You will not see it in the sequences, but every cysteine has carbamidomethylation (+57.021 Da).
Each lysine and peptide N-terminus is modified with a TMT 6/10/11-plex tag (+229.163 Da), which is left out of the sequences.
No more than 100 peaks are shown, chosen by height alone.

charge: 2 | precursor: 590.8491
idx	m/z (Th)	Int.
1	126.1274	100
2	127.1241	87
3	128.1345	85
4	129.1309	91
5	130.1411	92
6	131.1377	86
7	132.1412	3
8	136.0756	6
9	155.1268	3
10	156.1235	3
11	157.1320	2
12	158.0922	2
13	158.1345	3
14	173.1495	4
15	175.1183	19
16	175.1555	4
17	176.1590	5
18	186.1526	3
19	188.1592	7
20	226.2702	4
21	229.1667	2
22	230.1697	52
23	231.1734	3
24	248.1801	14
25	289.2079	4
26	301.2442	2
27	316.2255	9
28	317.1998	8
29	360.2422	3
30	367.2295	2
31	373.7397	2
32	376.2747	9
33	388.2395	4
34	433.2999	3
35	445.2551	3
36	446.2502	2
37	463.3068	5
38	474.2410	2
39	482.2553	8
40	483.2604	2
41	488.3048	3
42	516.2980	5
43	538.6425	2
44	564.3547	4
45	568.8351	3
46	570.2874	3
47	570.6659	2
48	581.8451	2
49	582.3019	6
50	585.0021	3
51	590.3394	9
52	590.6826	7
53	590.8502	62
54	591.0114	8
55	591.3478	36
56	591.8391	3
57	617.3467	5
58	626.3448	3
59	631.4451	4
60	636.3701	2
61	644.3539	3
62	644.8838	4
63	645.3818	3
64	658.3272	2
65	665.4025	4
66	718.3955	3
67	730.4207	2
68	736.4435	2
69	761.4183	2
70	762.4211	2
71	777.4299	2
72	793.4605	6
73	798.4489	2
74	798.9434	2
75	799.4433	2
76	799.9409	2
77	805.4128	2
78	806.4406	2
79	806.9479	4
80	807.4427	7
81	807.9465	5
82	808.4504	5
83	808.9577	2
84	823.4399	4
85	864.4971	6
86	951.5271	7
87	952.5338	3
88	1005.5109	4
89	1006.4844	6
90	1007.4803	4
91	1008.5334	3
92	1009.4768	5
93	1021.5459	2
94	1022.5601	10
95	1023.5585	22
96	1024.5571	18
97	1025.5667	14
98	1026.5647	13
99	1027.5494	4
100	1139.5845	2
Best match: SAGATTSK
Posterior probability: 99%
Other candidates: none in contention
Precursor error: -2.4 ppm | Intensity explained: 69% | Bond coverage: 7 of 7 | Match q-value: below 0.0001 | Source protein: Neuron navigator 3 (NAV3, Q8IVL0) | Protein positions: 1170-1177 | Neutral mass: 1179.684 Da | Residues whose order the peaks leave open: none
Fragment matches: 126.1274 is tag reporter, 127.1241 is tag reporter, 128.1345 is tag reporter, 129.1309 is tag reporter, 130.1411 is tag reporter, 131.1377 is tag reporter, 132.1412 is tag reporter M+1, 230.1697 is cleaved tag, 231.1734 is cleaved tag M+1, 289.2079 is a1, 317.1998 is b1, 360.2422 is a2, 376.2747 is y1, 388.2395 is b2, 445.2551 is b3, 463.3068 is y2, 488.3048 is a4, 516.2980 is b4, 564.3547 is y3, 581.8451 is precursor-H2O^2, 590.8502 is precursor^2, 591.3478 is precursor^2 M+1, 617.3467 is b5, 665.4025 is y4, 718.3955 is b6, 736.4435 is y5, 793.4605 is y6, 864.4971 is y7

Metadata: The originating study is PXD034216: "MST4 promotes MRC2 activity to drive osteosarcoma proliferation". Biological source: Homo sapiens. Sample details: strain: SaOS-2; material: osteosarcoma cells; tmt mix: MST4 overexpression and empty vector control, three replicates each. The digest was prepared with trypsin. MS/MS on Orbitrap Fusion, fragmentation by HCD.